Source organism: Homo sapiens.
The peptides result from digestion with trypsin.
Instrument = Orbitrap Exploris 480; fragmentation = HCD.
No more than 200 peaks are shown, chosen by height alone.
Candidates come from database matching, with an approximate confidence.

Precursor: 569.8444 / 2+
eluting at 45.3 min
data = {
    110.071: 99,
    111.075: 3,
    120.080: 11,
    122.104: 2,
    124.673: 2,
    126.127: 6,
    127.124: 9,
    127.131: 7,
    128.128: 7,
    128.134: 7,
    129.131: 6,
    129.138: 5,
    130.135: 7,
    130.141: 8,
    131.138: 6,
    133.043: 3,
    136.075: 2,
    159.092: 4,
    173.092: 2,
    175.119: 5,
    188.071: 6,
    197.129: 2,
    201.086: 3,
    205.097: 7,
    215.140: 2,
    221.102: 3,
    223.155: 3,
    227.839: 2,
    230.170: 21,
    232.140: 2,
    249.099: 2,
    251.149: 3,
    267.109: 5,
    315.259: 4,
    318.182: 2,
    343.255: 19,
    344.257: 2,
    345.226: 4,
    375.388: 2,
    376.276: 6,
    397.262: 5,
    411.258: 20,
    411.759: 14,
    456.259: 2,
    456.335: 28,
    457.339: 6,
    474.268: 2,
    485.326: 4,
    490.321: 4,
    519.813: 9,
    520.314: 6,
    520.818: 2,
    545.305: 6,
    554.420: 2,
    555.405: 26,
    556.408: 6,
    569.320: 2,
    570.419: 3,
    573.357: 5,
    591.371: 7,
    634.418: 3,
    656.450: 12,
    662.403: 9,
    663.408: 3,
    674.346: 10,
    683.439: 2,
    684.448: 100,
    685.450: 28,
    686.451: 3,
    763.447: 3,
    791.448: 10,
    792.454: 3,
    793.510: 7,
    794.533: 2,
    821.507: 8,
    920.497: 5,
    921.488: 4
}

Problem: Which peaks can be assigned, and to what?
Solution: 205.10 y1 +W, 318.18 y2 +I, 343.26 b1 +(tmt)-L, 456.34 b2 +L, 555.41 b3 +V, 684.45 b4 +E, 821.51 b5 +H, 411.26 b5++, 315.26 a1, 656.45 a4, 793.51 a5, 223.16 internal-HI-CO, 249.10 internal-EH-H2O, 251.15 internal-HI, 267.11 internal-EH, 110.07 H immonium, 159.09 W immonium, 230.17 intact tag, 126.13 reporter, 127.12 reporter, 127.13 reporter, 128.13 reporter, 128.13 reporter, 129.13 reporter, 129.14 reporter, 130.14 reporter, 130.14 reporter, 131.14 reporter, 111.08 H immonium isotope, 344.26 b1 isotope, 411.76 b5++ isotope, 457.34 b2 isotope, 556.41 b3 isotope, 685.45 b4 isotope, 686.45 b4 2nd isotope

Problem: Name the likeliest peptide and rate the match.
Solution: (tmt)-LLVEHIW, strong